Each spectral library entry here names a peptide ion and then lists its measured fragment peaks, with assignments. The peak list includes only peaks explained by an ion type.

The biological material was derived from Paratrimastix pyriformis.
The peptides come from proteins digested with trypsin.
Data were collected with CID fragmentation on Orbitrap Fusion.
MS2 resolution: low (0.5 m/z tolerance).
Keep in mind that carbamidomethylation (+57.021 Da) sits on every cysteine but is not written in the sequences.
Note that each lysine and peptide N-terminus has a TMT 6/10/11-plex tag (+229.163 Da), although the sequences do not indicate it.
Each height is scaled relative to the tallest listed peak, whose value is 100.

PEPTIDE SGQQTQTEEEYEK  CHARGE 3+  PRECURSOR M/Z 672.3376
334.8,"3"(y3(2+))  376.3,"87"(y1)
377.2,"7"(y1+i)  421.3,"6"(b6-H2O(2+))
430.2,"4"(b6(2+))  471.6,"17"(b7-H2O(2+))
480.7,"13"(b7(2+))  487.3,"7"(y2-H2O)
502.3,"6"(b3)  505.3,"100"(y2)
506.2,"9"(y2+i)  536.2,"32"(b8-H2O(2+))
545.2,"10"(b8(2+))  569.8,"4"(y7-H2O(2+))
578.7,"8"(y7(2+))  600.9,"28"(b9-H2O(2+))
609.8,"35"(b9(2+))  630.3,"16"(b4)
643.0,"6"(y8(2+))  650.3,"9"(y3-H2O)
665.3,"12"(b10-H2O(2+))  668.4,"11"(y3)
731.4,"14"(b5)  746.9,"14"(b11-H2O(2+))
755.9,"70"(b11(2+))  797.4,"19"(y4)
811.4,"14"(b12-H2O(2+))  820.5,"46"(b12(2+))
859.6,"48"(b6)  908.4,"3"(y5-H2O)
926.7,"15"(y5)  960.5,"16"(b7)
961.5,"4"(b7+i)  1055.5,"4"(y6)
1089.6,"22"(b8)  1090.8,"5"(b8+i)
1218.7,"7"(b9)  1347.8,"14"(b10)
Est. probability: 99%

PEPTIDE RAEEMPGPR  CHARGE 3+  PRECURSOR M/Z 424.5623
175.1,"12"(y1)  213.8,"17"(y4(2+))
255.2,"16"(y2-NH3)  272.3,"5"(y2)
293.7,"30"(b3(2+))  312.2,"6"(y3-NH3)
329.3,"13"(y3)  358.3,"88"(a1 or b4(2+))
386.3,"3"(b1)  409.3,"23"(y4-NH3)
418.7,"16"(precursor-H2O(3+))  463.5,"12"(b6-H2O(2+))
472.4,"11"(b6(2+))  500.9,"100"(b7(2+))
549.2,"15"(b8(2+))  557.3,"30"(y5)
569.3,"9"(b3-NH3)  686.3,"9"(y6)
715.3,"3"(b4)  846.4,"4"(b5)
Est. probability: 99%

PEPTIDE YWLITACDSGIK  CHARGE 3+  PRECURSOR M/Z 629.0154
376.3,"100"(y1)  377.4,"6"(y1+i)
454.7,"8"(y6(2+))  480.4,"13"(b6-H2O(2+))
489.3,"26"(y2)  540.7,"5"(y8(2+))
546.3,"16"(y3)  547.3,"3"(y3+i)
569.3,"6"(b7(2+))  661.4,"6"(b9-H2O(2+))
670.4,"16"(b9(2+))  689.9,"44"(b10-H2O(2+))
698.9,"18"(b10(2+))  746.3,"14"(b11-H2O(2+))
748.4,"8"(y5)  755.5,"82"(b11(2+))
805.5,"21"(b4)  806.6,"3"(b4+i)
906.5,"6"(b5)  908.4,"3"(y6)
977.7,"11"(b6)  1396.7,"5"(b10)
Est. probability: 98%

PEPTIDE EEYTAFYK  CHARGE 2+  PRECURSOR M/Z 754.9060
331.3,"21"(a1)  359.2,"37"(b1)
376.3,"50"(y1)  377.2,"5"(y1+i)
460.3,"23"(a2)  488.2,"79"(b2)
489.0,"5"(b2+i)  539.3,"77"(y2)
540.5,"4"(y2+i)  623.3,"18"(a3)
651.3,"62"(b3)  652.3,"5"(b3+i)
669.3,"4"(y3-NH3)  686.3,"76"(y3)
734.4,"22"(b4-H2O)  745.8,"72"(precursor-H2O(2+))
795.4,"8"(a5)  805.3,"15"(b5-H2O)
823.4,"59"(b5)  858.5,"73"(y5)
942.5,"10"(a6)  970.5,"73"(b6)
1021.7,"100"(y6)  1132.6,"8"(y7-H2O)
1133.6,"40"(b7)  1134.7,"4"(b7+i)
1150.6,"57"(y7)  1151.7,"25"(y7+i)
Est. probability: 99%